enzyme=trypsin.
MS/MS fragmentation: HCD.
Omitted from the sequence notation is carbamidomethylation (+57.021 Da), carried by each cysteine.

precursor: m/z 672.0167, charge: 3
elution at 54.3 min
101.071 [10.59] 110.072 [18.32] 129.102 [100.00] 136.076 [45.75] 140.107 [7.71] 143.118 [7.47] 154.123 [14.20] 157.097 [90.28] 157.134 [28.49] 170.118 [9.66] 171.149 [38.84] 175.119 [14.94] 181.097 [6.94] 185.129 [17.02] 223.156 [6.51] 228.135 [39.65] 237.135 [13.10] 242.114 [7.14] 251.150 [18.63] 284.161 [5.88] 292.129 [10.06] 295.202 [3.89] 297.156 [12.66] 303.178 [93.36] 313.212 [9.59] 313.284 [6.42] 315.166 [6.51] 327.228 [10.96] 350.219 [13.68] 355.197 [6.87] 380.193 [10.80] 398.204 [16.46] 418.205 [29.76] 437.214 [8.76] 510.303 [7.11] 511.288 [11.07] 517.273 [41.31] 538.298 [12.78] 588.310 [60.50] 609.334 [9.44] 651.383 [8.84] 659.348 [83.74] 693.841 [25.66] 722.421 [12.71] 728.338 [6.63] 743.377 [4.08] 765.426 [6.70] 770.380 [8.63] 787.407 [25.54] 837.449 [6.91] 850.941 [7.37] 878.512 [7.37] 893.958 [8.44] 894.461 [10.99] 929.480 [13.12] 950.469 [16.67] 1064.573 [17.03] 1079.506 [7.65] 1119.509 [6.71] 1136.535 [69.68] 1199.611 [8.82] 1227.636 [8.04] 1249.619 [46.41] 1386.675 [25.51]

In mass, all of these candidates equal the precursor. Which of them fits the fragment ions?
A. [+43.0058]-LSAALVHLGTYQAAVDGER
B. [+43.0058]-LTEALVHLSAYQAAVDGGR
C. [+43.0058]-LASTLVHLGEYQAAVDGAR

C. How many b and y ions does each candidate match? 5 for A, 3 for B and 23 for C.

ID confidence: fairly confident
Peak annotations:
129.10 a1
303.18 y3
157.10 b1
659.35 y7
1136.54 y11
588.31 y6
1249.62 y12
136.08 immonium Y
517.27 y5
228.14 b2
418.21 y4
693.84 y13²⁺
787.41 y8
1386.68 y13
251.15 internal-HL
110.07 immonium H
1064.57 b10
950.47 y9
398.20 b4-H2O
175.12 y1
350.22 internal-LVH
929.48 y18²⁺
237.14 internal-VH
297.16 b3-H2O
511.29 b5-H2O
894.46 y17²⁺ 13C
101.07 immonium Q
292.13 internal-YQ
437.21 internal-HLGE
770.38 y8-NH3
893.96 y17²⁺
1227.64 b11
1079.51 y10
878.51 b8
1119.51 y11-NH3
765.43 b7
223.16 internal-HL-CO
315.17 b3
743.38 y14²⁺